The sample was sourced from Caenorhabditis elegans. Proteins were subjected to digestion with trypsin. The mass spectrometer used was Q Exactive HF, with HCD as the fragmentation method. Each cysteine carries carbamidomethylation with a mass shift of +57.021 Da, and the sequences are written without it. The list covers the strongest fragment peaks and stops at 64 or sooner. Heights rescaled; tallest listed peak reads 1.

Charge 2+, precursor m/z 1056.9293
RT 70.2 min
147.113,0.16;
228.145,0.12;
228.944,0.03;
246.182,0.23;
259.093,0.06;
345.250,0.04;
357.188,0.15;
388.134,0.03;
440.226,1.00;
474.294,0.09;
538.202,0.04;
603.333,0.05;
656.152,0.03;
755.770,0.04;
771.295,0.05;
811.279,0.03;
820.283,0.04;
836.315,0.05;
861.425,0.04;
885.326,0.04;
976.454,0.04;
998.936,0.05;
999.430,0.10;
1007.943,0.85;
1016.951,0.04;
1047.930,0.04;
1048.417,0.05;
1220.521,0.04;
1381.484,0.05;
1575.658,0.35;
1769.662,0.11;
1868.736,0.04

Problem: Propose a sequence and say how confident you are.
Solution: {"RAET[+79.9663]PEEEDDEEEEVVK": 0.99}

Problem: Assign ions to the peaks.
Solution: 440.226 [b(4)-H3PO4+]; 1007.943 [prec-H3PO4++]; 1575.658 [y(13)+]; 246.182 [y(2)+]; 147.113 [y(1)+]; 357.188 [b(3)+]; 228.145 [b(2)+]; 474.294 [y(4)+]; 259.093 [internal EE]; 1381.484 [b(11)+]; 1048.417 [prec-NH3++]; 603.333 [y(5)+]; 771.295 [b(13)-H3PO4++]; 345.250 [y(3)+]; 861.425 [y(7)+]; 755.770 [b(12)++]; 976.454 [y(8)+]; 820.283 [b(13)++]; 1047.930 [prec-H2O++]; 538.202 [b(4)+]; 1220.521 [y(10)+]; 811.279 [b(13)-H2O++]; 388.134 [internal EEE]

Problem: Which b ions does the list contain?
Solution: b2, b3, b4, b11, b12 and b13.